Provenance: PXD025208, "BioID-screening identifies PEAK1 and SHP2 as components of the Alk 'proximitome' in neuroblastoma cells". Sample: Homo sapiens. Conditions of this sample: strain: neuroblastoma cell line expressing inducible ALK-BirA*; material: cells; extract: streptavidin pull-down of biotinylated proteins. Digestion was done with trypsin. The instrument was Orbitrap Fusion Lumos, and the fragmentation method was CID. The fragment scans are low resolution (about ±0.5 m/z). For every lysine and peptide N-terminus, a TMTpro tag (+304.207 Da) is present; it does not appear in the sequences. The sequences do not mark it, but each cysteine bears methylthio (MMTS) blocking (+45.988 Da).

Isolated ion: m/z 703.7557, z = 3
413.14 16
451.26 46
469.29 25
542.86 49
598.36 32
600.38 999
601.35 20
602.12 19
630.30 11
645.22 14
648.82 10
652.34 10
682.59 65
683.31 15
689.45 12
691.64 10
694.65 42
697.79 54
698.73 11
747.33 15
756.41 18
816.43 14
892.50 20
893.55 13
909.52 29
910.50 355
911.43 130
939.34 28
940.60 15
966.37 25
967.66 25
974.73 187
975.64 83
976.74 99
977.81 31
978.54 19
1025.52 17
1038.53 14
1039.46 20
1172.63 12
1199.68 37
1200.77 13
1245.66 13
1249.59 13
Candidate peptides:
#1 KSIFDPNTFK (0.99)
Modified residues: only the fixed ones
Elemental formula: C80[13C]21H160N16[15N]6O25
Intensity explained: 65%
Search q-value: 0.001
Protein's organism: Homo sapiens
Residues the ladder does not order: K1-I3, P6-T8
Fragment ions: {"600.38": "b(5)^2", "910.50": "y(5)", "911.43": "y(5) M+1", "542.86": "b(4)^2", "451.26": "y(1)", "1199.68": "b(5)", "598.36": "y(2)", "909.52": "a(3)", "469.29": "b(3)^2", "892.50": "y(5)-H2O", "893.55": "y(5)-H2O M+1", "1200.77": "b(5) M+1"}